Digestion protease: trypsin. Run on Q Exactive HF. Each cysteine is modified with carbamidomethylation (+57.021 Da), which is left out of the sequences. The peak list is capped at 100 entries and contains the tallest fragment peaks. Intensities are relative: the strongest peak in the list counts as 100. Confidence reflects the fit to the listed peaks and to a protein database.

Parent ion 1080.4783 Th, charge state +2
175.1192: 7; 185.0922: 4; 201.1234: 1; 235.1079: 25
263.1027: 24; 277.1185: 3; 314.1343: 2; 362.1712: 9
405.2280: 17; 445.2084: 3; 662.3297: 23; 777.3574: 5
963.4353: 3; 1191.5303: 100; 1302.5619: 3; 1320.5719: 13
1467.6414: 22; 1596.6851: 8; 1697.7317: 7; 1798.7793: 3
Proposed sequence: DFVTTEFEPMWDAADVMR
Confidence: firm
Elemental formula: C96H138N22O31S2
Intensity explained: 98%
Backbone bonds with an ion: 12 of 17
Peak assignments:
* 1191.5303 = y10+
* 235.1079 = a2+
* 263.1027 = b2+
* 662.3297 = y6+
* 1467.6414 = y12+
* 405.2280 = y3+
* 1320.5719 = y11+
* 362.1712 = b3+
* 1596.6851 = y13+
* 175.1192 = y1+
* 1697.7317 = y14+
* 777.3574 = y7+
* 445.2084 = b4-H2O+
* 1302.5619 = y11-H2O+
* 1798.7793 = y15+
* 277.1185 = int EF
* 963.4353 = y8+
* 201.1234 = int VT